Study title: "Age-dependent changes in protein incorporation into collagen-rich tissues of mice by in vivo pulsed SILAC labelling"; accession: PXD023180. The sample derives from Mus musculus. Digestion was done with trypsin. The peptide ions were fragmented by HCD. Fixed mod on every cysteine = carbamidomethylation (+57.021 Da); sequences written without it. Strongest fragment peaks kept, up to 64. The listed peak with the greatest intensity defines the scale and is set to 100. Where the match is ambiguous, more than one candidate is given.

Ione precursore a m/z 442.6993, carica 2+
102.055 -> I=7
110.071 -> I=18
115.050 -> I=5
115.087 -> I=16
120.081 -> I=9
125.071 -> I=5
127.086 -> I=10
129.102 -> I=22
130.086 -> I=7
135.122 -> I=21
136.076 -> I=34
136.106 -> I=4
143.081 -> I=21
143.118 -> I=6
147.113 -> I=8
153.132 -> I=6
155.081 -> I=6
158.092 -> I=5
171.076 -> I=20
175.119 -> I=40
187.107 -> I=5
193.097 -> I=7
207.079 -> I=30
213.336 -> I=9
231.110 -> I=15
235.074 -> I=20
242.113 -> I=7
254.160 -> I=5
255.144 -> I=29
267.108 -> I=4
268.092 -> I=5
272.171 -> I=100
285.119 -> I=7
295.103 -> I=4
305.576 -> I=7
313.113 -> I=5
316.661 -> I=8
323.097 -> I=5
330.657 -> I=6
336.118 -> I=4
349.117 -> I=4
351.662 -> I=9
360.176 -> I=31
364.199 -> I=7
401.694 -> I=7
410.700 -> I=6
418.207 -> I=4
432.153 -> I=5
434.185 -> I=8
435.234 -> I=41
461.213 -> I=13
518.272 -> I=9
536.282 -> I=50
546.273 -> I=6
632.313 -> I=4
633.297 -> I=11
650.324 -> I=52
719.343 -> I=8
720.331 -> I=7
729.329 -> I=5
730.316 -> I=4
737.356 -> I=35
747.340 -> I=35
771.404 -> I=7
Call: M(ox)SNTYPR (prob. 0.99)
Elemental formula: C36H57N11O13S | Calculated monoisotopic mass: 883.3858 Da | Precursor error: -2.0 ppm | Matched intensity: 62% | Cleavages seen: 6 of 6 | Observed mass: 883.384 Da | Cleavage: one end was not made by the enzyme
Assigned peaks:
136.076	Y immonium
158.092	y1-NH3
171.076	b2-CH4SO
175.119	y1
207.079	a2
235.074	b2
254.160	y2-H2O
255.144	y2-NH3
272.171	y2
285.119	b3-CH4SO
316.661	y5-H2O^2+
349.117	b3
360.176	y6-H2O^2+
410.700	p-CH4SO^2+
418.207	y3-NH3
432.153	b4-H2O
434.185	p-NH3^2+
435.234	y3
518.272	y4-H2O
536.282	y4
632.313	y5-H2O
633.297	y5-NH3
650.324	y5
719.343	y6-H2O
720.331	y6-NH3
737.356	y6